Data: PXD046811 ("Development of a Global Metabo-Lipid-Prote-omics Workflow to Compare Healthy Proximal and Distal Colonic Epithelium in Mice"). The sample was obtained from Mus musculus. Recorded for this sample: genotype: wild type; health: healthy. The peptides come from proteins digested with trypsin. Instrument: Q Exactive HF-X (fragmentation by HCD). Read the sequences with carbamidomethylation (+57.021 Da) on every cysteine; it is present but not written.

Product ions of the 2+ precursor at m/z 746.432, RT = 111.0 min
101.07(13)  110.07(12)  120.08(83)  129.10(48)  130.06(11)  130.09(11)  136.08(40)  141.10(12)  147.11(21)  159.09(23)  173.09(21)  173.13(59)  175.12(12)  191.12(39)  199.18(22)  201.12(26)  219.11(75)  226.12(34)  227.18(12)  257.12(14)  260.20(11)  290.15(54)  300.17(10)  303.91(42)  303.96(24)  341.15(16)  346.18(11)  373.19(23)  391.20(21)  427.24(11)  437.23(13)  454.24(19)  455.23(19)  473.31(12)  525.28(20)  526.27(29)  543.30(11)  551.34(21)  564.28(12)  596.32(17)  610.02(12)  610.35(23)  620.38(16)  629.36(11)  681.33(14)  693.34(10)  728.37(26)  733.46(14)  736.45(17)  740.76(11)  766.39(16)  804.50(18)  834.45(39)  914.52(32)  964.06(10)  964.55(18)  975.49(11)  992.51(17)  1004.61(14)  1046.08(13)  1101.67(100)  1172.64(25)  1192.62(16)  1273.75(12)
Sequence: FAATPSLALFVNLK (prob. 99%)
Modifications: none
Calculated monoisotopic mass: 1490.8497 Da
Share of listed intensity explained: 41%
Cleavages seen: 10 of 13
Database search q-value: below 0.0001
Measured neutral mass: 1490.849 Da
Peak identities: [(120.08, "imm(F)"), (129.10, "y1-H2O"), (130.09, "y1-NH3"), (147.11, "y1"), (191.12, "a2"), (219.11, "b2"), (260.20, "y2"), (290.15, "b3"), (373.19, "b4-H2O"), (391.20, "b4"), (473.31, "y4"), (551.34, "y10++"), (620.38, "y5"), (629.36, "internal PSLALF"), (733.46, "y6"), (804.50, "y7"), (1004.61, "y9"), (1101.67, "y10"), (1273.75, "y12")]